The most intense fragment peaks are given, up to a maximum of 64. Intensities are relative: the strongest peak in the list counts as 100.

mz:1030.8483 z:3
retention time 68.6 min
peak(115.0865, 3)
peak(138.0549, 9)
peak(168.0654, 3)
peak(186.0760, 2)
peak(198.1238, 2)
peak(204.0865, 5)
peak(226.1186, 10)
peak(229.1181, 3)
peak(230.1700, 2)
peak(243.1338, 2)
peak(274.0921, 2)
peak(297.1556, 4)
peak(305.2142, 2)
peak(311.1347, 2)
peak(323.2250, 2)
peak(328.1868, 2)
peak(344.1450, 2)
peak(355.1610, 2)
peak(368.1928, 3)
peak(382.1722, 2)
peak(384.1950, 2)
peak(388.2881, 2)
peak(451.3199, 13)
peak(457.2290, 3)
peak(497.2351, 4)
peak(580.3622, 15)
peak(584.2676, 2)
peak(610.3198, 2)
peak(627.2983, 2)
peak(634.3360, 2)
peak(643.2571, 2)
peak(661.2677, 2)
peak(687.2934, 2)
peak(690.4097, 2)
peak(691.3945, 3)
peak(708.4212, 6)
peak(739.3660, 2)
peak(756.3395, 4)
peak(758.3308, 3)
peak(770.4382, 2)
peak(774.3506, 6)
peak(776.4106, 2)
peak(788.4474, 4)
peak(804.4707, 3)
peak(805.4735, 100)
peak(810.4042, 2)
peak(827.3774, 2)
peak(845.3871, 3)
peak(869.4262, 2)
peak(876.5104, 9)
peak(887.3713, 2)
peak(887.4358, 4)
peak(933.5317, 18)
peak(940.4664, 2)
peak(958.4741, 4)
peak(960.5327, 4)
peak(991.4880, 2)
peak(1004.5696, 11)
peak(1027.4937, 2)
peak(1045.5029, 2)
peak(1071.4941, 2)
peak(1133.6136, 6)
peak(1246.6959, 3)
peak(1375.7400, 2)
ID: IDVESTELASSESPQAAELEAGAPQEK[TMTpro] - confident
Chemical formula: C124[13C]7H213N31[15N]2O52
Intensity explained: 78%
Bond coverage: 17 of 26
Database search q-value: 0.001
From protein: Amphiphysin (Amph, O08838)
Position in protein: 502-528
Ions assigned: 198.1238 -> internal PQ-28 | 226.1186 -> internal PQ | 229.1181 -> b_2 | 243.1338 -> internal EL | 297.1556 -> internal PQA | 305.2142 -> intact tag | 328.1868 -> b_3 | 344.1450 -> internal DVE | 355.1610 -> internal PQE | 368.1928 -> internal PQAA | 451.3199 -> y_1 | 457.2290 -> b_4 | 497.2351 -> internal PQAAE | 580.3622 -> y_2 | 610.3198 -> internal PQAAEL | 627.2983 -> b_6-18 | 690.4097 -> y_3-18 | 691.3945 -> y_3-17 | 708.4212 -> y_3 | 756.3395 -> b_7-18 | 774.3506 -> b_7 | 788.4474 -> y_4-17 | 805.4735 -> y_4 | 869.4262 -> b_8-18 | 876.5104 -> y_5 | 887.4358 -> b_8 | 933.5317 -> y_6 | 940.4664 -> b_9-18 | 958.4741 -> b_9 | 1004.5696 -> y_7 | 1027.4937 -> b_10-18 | 1045.5029 -> b_10 | 1133.6136 -> y_8 | 1246.6959 -> y_9 | 1375.7400 -> y_10

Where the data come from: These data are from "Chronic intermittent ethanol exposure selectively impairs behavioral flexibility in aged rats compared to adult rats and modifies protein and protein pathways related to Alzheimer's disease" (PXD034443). Biological source: Rattus norvegicus. Recorded for this sample: material: hippocampus; time: young adult (8 weeks old at start); tmt mix: ethanol gavage and water gavage rats; fraction: 24. Protease for the digest: trypsin. Run on Q Exactive HF.